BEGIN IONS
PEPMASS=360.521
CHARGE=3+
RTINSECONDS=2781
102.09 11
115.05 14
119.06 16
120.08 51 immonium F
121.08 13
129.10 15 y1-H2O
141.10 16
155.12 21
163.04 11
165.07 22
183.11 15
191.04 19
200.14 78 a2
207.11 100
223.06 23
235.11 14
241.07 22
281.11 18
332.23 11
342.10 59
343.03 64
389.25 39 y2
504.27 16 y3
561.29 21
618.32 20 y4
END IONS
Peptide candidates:
#1 NISFNDK(+114.04)K: 0.85
#2 anything else: 0.15
Molecular formula: C46H74N14O16
Cleavages seen: 3 of 7
Measured neutral mass: 1078.541 Da
Residues the ladder does not order: N1-F4, K7-K8

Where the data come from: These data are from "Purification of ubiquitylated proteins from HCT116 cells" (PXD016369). Organism(s): Homo sapiens. The study asks which proteins become ubiquitylated when human colon carcinoma cells are exposed to hyperosmotic stress. HCT116 cells were treated with 0.2 M sucrose for 0, 15 or 30 min in two biological replicate experiments, and di-Gly (ubiquitin remnant) peptides were profiled label-free. Recorded for this sample: strain: HCT116; material: cells; health: colon carcinoma; treatment: untreated; dose: 0 M; time: 0 min; extract: di-Gly peptide enrichment of TUBE-captured ubiquitylated proteins. Digestion: trypsin. Mass spectrometer: Q Exactive.